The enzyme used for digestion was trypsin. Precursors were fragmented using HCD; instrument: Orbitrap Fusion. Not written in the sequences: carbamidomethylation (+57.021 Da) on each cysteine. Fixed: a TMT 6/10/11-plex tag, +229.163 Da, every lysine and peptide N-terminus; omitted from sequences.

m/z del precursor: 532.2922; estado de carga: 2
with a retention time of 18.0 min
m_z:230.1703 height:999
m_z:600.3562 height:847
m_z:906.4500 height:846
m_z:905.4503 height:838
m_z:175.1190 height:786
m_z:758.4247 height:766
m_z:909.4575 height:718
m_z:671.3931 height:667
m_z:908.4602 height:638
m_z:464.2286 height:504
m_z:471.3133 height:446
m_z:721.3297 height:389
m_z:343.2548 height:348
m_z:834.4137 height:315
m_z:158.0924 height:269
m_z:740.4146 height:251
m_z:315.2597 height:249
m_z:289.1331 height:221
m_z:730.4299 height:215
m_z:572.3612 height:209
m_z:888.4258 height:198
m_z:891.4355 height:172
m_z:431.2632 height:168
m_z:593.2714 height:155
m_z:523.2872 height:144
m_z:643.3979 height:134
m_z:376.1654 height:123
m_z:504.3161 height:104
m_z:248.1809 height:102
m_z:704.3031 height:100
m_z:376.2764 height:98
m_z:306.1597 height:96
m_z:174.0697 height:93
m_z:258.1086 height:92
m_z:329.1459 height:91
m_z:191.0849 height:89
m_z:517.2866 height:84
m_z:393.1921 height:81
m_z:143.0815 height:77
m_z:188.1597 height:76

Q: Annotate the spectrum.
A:
158.0924,y1-NH3
175.1190,y1
230.1703,whole tag
258.1086,int(QE)
289.1331,y2-NH3
306.1597,y2
315.2597,a1
329.1459,int(QEA)
343.2548,b1
376.1654,y3-NH3
393.1921,y3
464.2286,y4
471.3133,b2
523.2872,precursor-H2O 2+
572.3612,a3
593.2714,y5
600.3562,b3
643.3979,a4
671.3931,b4
704.3031,y6-NH3
721.3297,y6
730.4299,a5
740.4146,b5-H2O
758.4247,b5

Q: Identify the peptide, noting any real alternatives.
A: LQEASMR [99%]